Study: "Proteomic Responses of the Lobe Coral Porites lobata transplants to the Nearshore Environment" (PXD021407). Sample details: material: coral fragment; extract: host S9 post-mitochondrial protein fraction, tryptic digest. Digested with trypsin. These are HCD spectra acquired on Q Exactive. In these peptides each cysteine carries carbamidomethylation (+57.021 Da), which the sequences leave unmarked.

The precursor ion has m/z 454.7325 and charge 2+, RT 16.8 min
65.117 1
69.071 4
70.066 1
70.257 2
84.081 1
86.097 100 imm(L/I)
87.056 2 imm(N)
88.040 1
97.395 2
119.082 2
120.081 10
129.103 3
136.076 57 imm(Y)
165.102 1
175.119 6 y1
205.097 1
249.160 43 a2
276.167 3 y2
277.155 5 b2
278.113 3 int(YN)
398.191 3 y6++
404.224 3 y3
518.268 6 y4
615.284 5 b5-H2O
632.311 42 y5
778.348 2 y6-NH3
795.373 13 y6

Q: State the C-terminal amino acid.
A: Arginine, symbol R.

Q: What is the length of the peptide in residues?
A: It contains 7 residues.

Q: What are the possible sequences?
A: IYNNQTR
Confidence: 0.99

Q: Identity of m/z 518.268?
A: At m/z 518.268 the ion is y4, which denotes the last 4 residues (NQTR), charge 1+.